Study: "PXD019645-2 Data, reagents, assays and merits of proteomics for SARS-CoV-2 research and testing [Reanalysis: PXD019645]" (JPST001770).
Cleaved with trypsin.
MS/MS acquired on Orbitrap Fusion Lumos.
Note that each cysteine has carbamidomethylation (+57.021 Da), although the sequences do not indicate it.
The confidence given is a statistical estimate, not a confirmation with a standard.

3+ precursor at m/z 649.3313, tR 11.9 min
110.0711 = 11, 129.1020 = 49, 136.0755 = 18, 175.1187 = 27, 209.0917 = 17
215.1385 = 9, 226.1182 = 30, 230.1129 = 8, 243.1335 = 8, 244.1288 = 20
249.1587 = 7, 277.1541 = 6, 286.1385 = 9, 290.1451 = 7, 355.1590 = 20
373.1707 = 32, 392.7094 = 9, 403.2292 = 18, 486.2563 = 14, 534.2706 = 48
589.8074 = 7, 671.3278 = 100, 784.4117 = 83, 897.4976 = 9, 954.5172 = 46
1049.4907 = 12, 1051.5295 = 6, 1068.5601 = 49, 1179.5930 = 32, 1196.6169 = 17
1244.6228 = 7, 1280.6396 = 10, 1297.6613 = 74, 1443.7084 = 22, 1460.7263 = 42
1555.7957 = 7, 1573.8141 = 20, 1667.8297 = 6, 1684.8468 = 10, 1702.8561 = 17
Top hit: DKELYTQNGILHMLDR, high, 99%
Modified residues: none; Elemental formula: C84H136N24O27S; Mass error: -0.3 ppm; Intensity explained: 91%; Backbone bonds with an ion: 14 of 15; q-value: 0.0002; Neutral mass: 1944.972 Da; Residues the ladder does not order: D1-K2
Identified fragments: 110.0711 [imm H], 136.0755 [imm Y], 175.1187 [y1], 215.1385 [int. EL-CO], 226.1182 [b2-H2O], 230.1129 [int. TQ], 243.1335 [int. EL], 244.1288 [b2], 249.1587 [int. LY-CO], 277.1541 [int. LY], 290.1451 [y2], 355.1590 [b3-H2O], 373.1707 [b3], 392.7094 [y6(2+)], 403.2292 [y3], 486.2563 [b4], 534.2706 [y4], 589.8074 [y10-H2O(2+)], 671.3278 [y5], 784.4117 [y6], 897.4976 [y7], 954.5172 [y8], 1049.4907 [b9], 1051.5295 [y9-NH3], 1068.5601 [y9], 1179.5930 [y10-NH3], 1196.6169 [y10], 1280.6396 [y11-NH3], 1297.6613 [y11], 1443.7084 [y12-NH3], 1460.7263 [y12], 1555.7957 [y13-H2O], 1573.8141 [y13], 1684.8468 [y14-H2O], 1702.8561 [y14]